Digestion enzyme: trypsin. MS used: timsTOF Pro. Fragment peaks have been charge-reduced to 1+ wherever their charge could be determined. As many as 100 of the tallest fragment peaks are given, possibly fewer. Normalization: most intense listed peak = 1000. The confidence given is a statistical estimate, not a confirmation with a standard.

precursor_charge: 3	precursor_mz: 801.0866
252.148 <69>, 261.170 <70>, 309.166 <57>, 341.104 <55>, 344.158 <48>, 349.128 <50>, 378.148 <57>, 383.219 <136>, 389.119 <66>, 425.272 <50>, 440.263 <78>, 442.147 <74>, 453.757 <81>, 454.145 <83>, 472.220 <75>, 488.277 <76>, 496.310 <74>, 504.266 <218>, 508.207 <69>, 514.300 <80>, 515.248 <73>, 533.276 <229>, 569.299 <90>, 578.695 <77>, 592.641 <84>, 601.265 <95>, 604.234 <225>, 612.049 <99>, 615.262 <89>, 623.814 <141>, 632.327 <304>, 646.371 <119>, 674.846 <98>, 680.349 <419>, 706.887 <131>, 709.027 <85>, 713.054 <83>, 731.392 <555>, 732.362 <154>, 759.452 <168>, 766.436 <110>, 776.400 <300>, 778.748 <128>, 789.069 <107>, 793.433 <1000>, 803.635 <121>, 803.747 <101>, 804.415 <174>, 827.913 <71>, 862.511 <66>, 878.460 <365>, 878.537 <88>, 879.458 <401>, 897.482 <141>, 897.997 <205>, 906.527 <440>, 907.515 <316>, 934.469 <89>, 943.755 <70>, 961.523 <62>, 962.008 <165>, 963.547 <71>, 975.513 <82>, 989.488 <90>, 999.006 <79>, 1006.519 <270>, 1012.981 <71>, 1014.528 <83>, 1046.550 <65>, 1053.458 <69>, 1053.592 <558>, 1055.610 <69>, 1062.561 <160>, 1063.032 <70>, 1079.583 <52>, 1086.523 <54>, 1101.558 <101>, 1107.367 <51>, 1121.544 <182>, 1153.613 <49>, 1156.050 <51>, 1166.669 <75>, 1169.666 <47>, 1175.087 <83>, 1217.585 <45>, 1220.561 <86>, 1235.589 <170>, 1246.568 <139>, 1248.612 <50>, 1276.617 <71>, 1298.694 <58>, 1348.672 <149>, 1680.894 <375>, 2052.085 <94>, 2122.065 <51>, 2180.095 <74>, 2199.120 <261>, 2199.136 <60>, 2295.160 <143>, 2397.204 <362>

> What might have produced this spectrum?
- FLPHGQLLFLNDQFVQDLEK [very strong, 99%]

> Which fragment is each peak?
- b7, 793.433
- b9, 1053.592
- y6, 731.392
- b8, 906.527
- b6, 680.349
- y7 M+1, 879.458
- y7, 878.460
- y5, 632.327
- y8, 1006.519
- y4, 504.266
- y9, 1121.544
- y10, 1235.589
- y11, 1348.672
- int(PHGQLL), 646.371
- y11(2+), 674.846
- y8-17, 989.488
- b10, 1166.669
- y10-18, 1217.585

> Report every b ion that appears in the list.
b6, b7, b8, b9 and b10.

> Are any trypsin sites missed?
No missed sites.

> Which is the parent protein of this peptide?
Adaptor-related protein 5 complex, sigma 1 subunit (Ap5s1, A2ANC6), residues 173 to 192.

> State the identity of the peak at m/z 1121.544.
The signal at m/z 1121.544 is annotated y9: the last 9 residues (DQFVQDLEK), charge 1+.